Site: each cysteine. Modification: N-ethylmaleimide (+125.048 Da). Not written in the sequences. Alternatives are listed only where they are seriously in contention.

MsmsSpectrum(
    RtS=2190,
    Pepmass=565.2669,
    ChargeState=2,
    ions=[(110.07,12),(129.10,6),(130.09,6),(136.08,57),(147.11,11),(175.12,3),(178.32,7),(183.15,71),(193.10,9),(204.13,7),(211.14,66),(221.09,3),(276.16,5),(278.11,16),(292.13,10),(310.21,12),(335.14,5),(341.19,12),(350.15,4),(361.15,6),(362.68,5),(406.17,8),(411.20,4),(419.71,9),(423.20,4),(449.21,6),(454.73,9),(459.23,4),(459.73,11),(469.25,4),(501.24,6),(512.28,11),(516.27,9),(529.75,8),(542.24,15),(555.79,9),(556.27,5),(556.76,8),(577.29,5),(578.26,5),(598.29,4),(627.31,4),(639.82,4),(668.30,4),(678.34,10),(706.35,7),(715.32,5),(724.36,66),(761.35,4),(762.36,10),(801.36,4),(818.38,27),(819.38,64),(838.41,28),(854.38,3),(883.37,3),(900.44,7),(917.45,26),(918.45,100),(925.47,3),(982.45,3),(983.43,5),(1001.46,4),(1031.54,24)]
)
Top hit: AGYNPDHVEK
Confidence in the match: 99%
Alternatives: -
PTMs: none
Formula: C49H72N14O17
Theoretical neutral mass: 1128.5200 Da
Error: -0.7 ppm
Matched intensity: 34%
Cleavages seen: 8 of 9
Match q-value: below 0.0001
Measured neutral mass: 1128.519 Da
Termini: one end was not made by the enzyme
Order not fixed by the main ion series: H7-V8
Matched peaks: 110.07 [imm. H]; 129.10 [y1-18]; 130.09 [y1-17]; 136.08 [imm. Y]; 147.11 [y1]; 276.16 [y2]; 292.13 [b3]; 335.14 [internal-GYN]; 350.15 [internal-PDH]; 362.68 [y6^2+]; 406.17 [b4]; 411.20 [y7-17^2+]; 419.71 [y7^2+]; 449.21 [internal-PDHV]; 501.24 [y8^2+]; 512.28 [y4]; 529.75 [y9^2+]; 556.76 [precursor-17^2+]; 578.26 [internal-PDHVE]; 627.31 [y5]; 706.35 [y6-18]; 724.36 [y6]; 838.41 [y7]; 854.38 [b8]; 983.43 [b9]

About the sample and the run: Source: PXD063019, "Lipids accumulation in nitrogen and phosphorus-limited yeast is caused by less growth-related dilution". Organisms in this study: Yarrowia lipolytica and Rhodotorula toruloides. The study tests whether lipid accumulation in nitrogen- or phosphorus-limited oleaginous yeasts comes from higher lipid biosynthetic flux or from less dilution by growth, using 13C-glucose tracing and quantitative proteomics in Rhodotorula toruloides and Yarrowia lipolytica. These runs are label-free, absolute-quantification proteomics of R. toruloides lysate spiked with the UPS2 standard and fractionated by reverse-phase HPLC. Experimental condition: strain: IFO0880; material: cells; method: label-free data-dependent acquisition, Orbitrap Fusion Lumos. Proteins were subjected to digestion with trypsin. The peptide ions were fragmented by HCD.